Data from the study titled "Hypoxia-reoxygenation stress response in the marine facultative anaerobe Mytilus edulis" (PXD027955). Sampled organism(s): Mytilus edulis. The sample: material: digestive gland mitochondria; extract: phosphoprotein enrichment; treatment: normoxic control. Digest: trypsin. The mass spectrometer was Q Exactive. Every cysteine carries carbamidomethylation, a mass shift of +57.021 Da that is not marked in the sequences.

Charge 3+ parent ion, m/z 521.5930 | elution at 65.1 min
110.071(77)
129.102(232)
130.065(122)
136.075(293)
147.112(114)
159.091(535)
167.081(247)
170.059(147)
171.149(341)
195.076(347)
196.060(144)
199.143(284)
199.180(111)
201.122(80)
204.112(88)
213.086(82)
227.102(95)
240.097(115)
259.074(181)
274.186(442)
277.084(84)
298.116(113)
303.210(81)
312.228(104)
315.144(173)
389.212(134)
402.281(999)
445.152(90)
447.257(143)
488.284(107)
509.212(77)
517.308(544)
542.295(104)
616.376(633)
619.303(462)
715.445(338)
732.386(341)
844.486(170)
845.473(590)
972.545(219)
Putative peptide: EM[Oxidation]WQQEVVDVRK
Estimated probability: 0.99
Modified residues: oxidation on M2
Formula: C67H107N19O22S
Explained intensity: 48%
Cleavages seen: 9 of 11
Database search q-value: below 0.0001
Precursor neutral mass: 1561.757 Da
Residues whose order the peaks leave open: E1-M2, W3-Q4
Assigned peaks:
110.071(77) <n/a>
129.102(232) <y1-H2O>
130.065(122) <n/a>
136.075(293) <n/a>
147.112(114) <y1>
159.091(535) <Imm-W>
167.081(247) <n/a>
170.059(147) <n/a>
171.149(341) <n/a>
195.076(347) <n/a>
196.060(144) <n/a>
199.143(284) <n/a>
199.180(111) <n/a>
201.122(80) <n/a>
204.112(88) <n/a>
213.086(82) <b2-CH4SO>
227.102(95) <n/a>
240.097(115) <n/a>
259.074(181) <b2-H2O>
274.186(442) <n/a>
277.084(84) <b2>
298.116(113) <n/a>
303.210(81) <y2>
312.228(104) <n/a>
315.144(173) <int(WQ)>
389.212(134) <n/a>
402.281(999) <y3>
445.152(90) <b3-H2O>
447.257(143) <n/a>
488.284(107) <n/a>
509.212(77) <n/a>
517.308(544) <y4>
542.295(104) <y9-NH3++>
616.376(633) <y5>
619.303(462) <n/a>
715.445(338) <y6>
732.386(341) <n/a>
844.486(170) <y7>
845.473(590) <n/a>
972.545(219) <y8>
Probably co-isolated: VVLIGDSGVGK/2 at m/z 522.31, with b2 at 199.143, b3 at 312.228, y5 at 447.257, y7 at 619.303, y8 at 732.386, y9 at 845.473